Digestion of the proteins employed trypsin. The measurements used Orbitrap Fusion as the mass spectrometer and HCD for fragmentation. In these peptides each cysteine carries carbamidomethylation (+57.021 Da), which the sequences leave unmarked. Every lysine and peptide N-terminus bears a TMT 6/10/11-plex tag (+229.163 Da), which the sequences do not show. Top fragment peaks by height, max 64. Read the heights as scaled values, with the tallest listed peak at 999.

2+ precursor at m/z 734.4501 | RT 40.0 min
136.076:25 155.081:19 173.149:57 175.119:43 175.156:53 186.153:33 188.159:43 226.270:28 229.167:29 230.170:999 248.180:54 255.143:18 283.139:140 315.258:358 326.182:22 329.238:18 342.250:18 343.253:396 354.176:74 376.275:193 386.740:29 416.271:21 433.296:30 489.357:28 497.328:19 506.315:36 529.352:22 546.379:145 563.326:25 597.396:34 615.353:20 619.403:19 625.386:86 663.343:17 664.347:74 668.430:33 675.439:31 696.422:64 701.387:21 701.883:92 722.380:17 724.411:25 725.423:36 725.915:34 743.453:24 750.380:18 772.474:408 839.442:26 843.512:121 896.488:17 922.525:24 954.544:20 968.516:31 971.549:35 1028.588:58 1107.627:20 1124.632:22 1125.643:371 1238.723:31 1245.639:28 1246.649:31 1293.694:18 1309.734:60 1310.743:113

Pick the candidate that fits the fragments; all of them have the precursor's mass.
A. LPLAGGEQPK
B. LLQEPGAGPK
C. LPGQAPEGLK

C (LPGQAPEGLK).

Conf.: 99%
Marked peaks: 376.275 y1 | 489.357 y2 | 546.379 y3 | 772.474 y5 | 386.740 y5++ | 843.512 y6 | 1028.588 y8 | 1125.643 y9 | 563.326 y9++ | 343.253 b1 | 497.328 b3 | 625.386 b4 | 696.422 b5 | 922.525 b7 | 529.352 y3-NH3 | 954.544 y7-NH3 | 1107.627 y9-H2O | 315.258 a1 | 668.430 a5 | 155.081 internal PG | 283.139 internal PGQ | 354.176 internal PGQA | 230.170 intact tag